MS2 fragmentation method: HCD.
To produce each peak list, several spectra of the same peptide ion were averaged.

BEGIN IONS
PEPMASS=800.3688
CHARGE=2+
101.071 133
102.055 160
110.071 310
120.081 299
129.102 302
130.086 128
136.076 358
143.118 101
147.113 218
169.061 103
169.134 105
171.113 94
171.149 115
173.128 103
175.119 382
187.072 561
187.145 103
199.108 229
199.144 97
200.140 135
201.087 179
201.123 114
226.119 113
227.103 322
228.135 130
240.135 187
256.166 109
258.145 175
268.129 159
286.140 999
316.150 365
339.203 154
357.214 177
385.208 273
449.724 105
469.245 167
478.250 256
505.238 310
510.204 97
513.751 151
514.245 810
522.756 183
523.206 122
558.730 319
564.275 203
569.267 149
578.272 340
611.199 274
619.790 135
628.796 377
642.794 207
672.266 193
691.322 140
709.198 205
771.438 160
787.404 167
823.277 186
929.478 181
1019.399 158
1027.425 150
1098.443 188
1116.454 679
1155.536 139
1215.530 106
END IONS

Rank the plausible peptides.
EGVVVPPVPDQEPEA + a potassium ion in place of a proton (+37.956 Da) (site open)
Match confidence: 0.99

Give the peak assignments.
imm Q at 101.071; a1 at 102.055; b2-H2O at 169.061; b2 at 187.072; y2-H2O at 201.087; internal GVV at 256.166; a3 at 258.145; b3-H2O at 268.129; b3 at 286.140; y3 at 316.150; a4 at 357.214; b4 at 385.208; y9 at 1019.399; y10-H2O at 1098.443; y10 at 1116.454; y11 at 1215.530

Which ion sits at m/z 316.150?
The identity of the m/z 316.150 peak is y3: the last 3 residues (PEA), charge 1+.